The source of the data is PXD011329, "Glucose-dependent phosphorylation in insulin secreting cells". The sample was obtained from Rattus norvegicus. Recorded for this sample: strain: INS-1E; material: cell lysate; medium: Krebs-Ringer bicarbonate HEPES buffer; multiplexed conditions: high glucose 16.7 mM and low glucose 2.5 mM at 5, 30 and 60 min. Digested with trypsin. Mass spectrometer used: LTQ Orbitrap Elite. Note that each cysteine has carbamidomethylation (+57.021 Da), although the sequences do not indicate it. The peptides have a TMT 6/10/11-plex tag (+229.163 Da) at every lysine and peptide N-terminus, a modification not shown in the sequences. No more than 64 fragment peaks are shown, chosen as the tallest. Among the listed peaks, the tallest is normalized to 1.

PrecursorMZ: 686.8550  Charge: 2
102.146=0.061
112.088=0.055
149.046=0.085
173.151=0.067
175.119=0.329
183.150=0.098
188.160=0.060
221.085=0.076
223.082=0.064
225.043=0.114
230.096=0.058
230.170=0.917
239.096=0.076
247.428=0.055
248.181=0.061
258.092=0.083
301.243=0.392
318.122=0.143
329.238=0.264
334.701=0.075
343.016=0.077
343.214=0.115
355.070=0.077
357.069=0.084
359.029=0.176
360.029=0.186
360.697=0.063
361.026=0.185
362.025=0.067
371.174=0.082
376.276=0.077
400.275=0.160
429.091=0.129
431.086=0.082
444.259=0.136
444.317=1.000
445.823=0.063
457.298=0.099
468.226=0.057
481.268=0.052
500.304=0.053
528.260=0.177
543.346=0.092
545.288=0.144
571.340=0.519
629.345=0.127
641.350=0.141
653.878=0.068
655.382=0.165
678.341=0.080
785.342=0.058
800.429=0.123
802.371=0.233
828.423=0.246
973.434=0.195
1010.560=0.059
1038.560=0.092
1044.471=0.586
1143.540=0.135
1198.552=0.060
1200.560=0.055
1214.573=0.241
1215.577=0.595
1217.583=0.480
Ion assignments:
* 112.088 = immonium R-NH3
* 175.119 = y1
* 230.170 = whole tag
* 301.243 = a1
* 318.122 = y2-NH3
* 329.238 = b1
* 371.174 = int(CPI)
* 400.275 = b2
* 457.298 = b3
* 468.226 = int(PCPI)
* 528.260 = y4-NH3
* 543.346 = a4
* 545.288 = y4
* 571.340 = b4
* 678.341 = p-NH3^2
* 785.342 = y6-NH3
* 800.429 = a6
* 802.371 = y6
* 828.423 = b6
* 973.434 = y8
* 1010.560 = a8
* 1038.560 = b8
* 1044.471 = y9
Proposed peptides:
1. VAGNPCPICR | 99%
Elemental formula: C54[13C]4H98N17[15N]O16S2; Monoisotopic mass: 1371.6954 Da; Mass error: +0.0 ppm; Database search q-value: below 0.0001; From protein: Small ribosomal subunit protein mS40 (Mrps18b, F6Q5K7); Taxon: Rattus norvegicus; Measured neutral mass: 1371.695 Da